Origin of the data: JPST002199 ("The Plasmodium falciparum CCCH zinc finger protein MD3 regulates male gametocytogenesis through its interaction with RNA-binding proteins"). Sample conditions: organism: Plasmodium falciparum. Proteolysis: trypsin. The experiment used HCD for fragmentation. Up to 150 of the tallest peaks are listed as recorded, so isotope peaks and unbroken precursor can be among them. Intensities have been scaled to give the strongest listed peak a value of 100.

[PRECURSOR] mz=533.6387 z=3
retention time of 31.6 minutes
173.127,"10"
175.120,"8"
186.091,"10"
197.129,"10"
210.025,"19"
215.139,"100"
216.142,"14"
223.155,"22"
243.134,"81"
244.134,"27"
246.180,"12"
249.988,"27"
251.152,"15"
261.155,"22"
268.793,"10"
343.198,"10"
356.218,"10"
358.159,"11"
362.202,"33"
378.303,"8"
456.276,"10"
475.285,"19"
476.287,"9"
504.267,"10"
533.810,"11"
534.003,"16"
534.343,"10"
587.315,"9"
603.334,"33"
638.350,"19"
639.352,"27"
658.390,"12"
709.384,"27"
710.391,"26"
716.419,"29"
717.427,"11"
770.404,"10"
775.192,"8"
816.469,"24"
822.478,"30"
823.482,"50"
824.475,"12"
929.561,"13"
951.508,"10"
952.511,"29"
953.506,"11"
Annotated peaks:
603.334  y5
716.419  y6
246.180  y2
717.427  y6 iso1
343.198  b3
504.267  y4
770.404  b7
Candidate: DKVIGQEIIVEEVK
Assignment confidence: 0.99
Mods: none
Elemental formula: C71H123N17O24
Precursor error: +1.0 ppm
Bonds covered: 6 of 13
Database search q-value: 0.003
Stretches of unproven order: D1-V3, I4-E7, V13-K14
Looks chimeric with: IELAYLTNK/2 at m/z 532.80, with b2 243.134, y2 261.155, b3 356.218, y3 362.202, y4 475.285, y5 638.350, y6 709.384, y8 951.508